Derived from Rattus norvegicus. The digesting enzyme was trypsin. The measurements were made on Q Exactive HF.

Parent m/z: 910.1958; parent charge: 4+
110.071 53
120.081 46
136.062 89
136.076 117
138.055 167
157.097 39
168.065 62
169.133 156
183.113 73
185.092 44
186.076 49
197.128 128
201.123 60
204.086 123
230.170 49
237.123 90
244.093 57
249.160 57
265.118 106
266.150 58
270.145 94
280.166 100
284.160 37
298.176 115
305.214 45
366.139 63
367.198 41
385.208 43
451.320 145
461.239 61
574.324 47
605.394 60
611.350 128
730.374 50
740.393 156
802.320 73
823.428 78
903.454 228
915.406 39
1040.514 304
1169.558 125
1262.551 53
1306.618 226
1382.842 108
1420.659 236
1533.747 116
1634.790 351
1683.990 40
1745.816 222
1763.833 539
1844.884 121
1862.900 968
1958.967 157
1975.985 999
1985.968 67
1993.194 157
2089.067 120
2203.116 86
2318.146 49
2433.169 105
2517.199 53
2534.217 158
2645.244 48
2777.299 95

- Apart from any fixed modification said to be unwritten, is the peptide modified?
  Yes - carbamidomethylation on C27 and a TMTpro tag on K28.

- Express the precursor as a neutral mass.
  Neutral mass: 3636.754 Da; formula: (m/z − 1.00728) × 4.

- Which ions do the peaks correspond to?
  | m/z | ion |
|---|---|
| 451.320 | y1+ |
| 611.350 | y2+ |
| 740.393 | y3+ |
| 903.454 | y4+ |
| 1040.514 | y5+ |
| 1169.558 | y6+ |
| 1306.618 | y7+ |
| 1420.659 | y8+ |
| 1533.747 | y9+ |
| 1634.790 | y10+ |
| 1763.833 | y11+ |
| 1862.900 | y12+ |
| 1975.985 | y13+ |
| 2089.067 | y14+ |
| 2203.116 | y15+ |
| 2318.146 | y16+ |
| 2433.169 | y17+ |
| 2534.217 | y18+ |
| 2777.299 | y20+ |
| 201.123 | b2+ |
| 385.208 | b4+ |
| 1745.816 | y11-H2O+ |
| 1844.884 | y12-H2O+ |
| 1958.967 | y13-NH3+ |
| 2517.199 | y18-NH3+ |
| 2645.244 | y19-NH3+ |
| 183.113 | b2-H2O+ |
| 270.145 | b3-H2O+ |
| 367.198 | b4-H2O+ |
| 730.374 | b7-H2O+ |
| 1985.968 | b18-H2O+ |
| 157.097 | internal-SP-CO |
| 169.133 | internal-PV-CO |
| 185.092 | internal-SP |
| 197.128 | internal-PV |
| 237.123 | internal-TY-CO |
| 244.093 | internal-DQ |
| 265.118 | internal-TY |
| 266.150 | internal-SPV-H2O |
| 280.166 | internal-PVT-H2O |
| 284.160 | internal-SPV |
| 298.176 | internal-PVT |
| 461.239 | internal-PVTY |
| 574.324 | internal-PVTYI |
| 110.071 | imm. H |
| 136.076 | imm. Y |
| 305.214 | tag ion |

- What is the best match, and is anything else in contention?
  1. LSSPVTYIDQTDDNIIVETLNHEHYEC[Carbamidomethyl]K[TMTpro] - 99%